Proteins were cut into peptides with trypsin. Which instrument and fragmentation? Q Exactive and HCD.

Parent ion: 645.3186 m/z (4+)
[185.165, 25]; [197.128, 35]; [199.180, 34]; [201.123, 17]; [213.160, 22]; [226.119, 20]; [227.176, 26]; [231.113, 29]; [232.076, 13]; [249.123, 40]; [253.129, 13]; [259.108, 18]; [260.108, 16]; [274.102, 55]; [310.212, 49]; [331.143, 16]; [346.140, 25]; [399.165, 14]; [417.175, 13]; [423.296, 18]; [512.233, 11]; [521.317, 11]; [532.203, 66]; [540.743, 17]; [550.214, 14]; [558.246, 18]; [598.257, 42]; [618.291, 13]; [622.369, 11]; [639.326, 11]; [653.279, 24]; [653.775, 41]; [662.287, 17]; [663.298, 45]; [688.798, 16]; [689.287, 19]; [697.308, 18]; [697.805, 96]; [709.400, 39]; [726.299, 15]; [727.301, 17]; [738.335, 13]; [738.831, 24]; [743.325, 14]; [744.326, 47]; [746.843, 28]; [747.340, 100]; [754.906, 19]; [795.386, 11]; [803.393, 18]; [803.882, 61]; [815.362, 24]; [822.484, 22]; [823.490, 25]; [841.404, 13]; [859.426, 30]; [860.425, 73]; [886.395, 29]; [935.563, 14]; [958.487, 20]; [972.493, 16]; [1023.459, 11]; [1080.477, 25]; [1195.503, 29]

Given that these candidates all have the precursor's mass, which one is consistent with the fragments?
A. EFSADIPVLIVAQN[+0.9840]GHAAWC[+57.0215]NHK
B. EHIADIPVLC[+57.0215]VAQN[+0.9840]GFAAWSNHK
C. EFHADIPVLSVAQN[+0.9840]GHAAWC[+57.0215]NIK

The answer is A. A count of matched b and y ions gives 20 for A, 1 for B and 0 for C.

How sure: 99%
Marked peaks: y4 (558.246), y5 (744.326), y6 (815.362), y7 (886.395), y8 (1023.459), y8(2+) (512.233), y9 (1080.477), y9(2+) (540.743), y10 (1195.503), y10(2+) (598.257), y11(2+) (662.287), y12(2+) (697.805), y13(2+) (747.340), y14(2+) (803.882), y15(2+) (860.425), y17(2+) (958.487), y17(3+) (639.326), b5 (550.214), b6 (663.298), b8 (859.426), y5-17 (727.301), y11-17(2+) (653.775), y12-17(2+) (689.287), y13-17(2+) (738.831), b2-18 (259.108), b3-18 (346.140), b4-18 (417.175), b5-18 (532.203), b8-18 (841.404), a2 (249.123), int. VL-28 (185.165), int. PV (197.128), int. LI-28 (199.180), int. VL (213.160), int. LI (227.176), int. SAD (274.102), int. IPV (310.212), int. IPVL (423.296)